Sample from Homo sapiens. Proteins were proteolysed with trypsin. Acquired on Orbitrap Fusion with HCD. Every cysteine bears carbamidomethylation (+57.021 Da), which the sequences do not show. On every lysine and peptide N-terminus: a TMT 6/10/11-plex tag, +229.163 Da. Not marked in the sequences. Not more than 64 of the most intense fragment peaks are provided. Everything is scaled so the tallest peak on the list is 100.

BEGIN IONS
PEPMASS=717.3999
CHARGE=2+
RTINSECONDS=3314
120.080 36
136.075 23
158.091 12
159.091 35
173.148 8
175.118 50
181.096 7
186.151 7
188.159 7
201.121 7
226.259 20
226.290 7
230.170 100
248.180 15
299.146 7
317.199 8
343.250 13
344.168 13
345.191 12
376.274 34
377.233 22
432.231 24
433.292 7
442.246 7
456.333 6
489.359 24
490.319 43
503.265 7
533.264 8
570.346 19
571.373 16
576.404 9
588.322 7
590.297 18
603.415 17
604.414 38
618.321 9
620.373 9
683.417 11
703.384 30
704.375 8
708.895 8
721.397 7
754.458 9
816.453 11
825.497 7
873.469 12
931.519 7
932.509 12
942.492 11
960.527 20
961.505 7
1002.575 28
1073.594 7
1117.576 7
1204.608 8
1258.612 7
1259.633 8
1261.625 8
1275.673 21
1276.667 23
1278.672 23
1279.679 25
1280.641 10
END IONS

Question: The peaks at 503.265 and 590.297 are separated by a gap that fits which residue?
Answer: It works out to 87.032, which fits serine (S) (residue mass 87.032).

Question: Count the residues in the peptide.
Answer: 11 residues in total.

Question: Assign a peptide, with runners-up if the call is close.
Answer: SDASLLGSLWR, probability 99%

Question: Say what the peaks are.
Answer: 175.118 = y1, 931.519 = y8, 1002.575 = y9, 317.199 = b1, 432.231 = b2, 503.265 = b3, 590.297 = b4, 703.384 = b5, 816.453 = b6, 960.527 = b8, 1073.594 = b9, 158.091 = y1-NH3, 344.168 = y2-NH3, 942.492 = b8-H2O, 708.895 = prec-NH3 2+, 159.091 = imm(W), 230.170 = intact tag